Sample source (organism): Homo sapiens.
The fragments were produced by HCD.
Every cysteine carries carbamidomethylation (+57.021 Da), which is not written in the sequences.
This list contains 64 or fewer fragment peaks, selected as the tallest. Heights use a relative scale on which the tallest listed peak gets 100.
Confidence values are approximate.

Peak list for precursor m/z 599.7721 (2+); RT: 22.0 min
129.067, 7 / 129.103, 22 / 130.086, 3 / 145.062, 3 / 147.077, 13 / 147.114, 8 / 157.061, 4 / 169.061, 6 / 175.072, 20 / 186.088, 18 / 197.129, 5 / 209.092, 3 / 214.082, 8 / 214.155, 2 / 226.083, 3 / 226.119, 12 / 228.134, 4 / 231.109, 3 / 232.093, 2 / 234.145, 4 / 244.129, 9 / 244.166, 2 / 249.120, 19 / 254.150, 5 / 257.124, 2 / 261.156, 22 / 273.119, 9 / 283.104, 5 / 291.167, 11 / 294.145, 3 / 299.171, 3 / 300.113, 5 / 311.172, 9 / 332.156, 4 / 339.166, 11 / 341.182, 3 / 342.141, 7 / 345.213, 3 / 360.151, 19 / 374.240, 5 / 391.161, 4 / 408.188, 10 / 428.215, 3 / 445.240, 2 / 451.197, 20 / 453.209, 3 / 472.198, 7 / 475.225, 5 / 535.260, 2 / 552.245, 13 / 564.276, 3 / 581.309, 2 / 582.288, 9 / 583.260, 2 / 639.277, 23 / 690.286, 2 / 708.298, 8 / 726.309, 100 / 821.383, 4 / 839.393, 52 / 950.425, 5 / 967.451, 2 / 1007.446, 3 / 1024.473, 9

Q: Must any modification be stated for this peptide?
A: Nope.

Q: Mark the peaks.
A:
147.114 y1+
234.145 y2+
291.167 y3+
451.197 y4+
552.245 y5+
639.277 y6+
726.309 y7+
839.393 y8+
967.451 y9+
1024.473 y10+
175.072 b2+
232.093 b3+
360.151 b4+
129.103 y1-H2O+
130.086 y1-NH3+
708.298 y7-H2O+
821.383 y8-H2O+
950.425 y9-NH3+
475.225 y9-H2O++
1007.446 y10-NH3+
157.061 b2-H2O+
214.082 b3-H2O+
342.141 b4-H2O+
147.077 a2+
332.156 a4+
145.062 int. SG
186.088 int. GQ
273.119 int. SGQ
299.171 int. GQI

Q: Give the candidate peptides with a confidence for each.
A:
#1 SSGQISSTCGSK (near certain, 99%)

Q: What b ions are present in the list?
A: b2, b3 and b4.

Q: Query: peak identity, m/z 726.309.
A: For m/z 726.309, the assignment is y7+: the last 7 residues (SSTCGSK), charge 1+.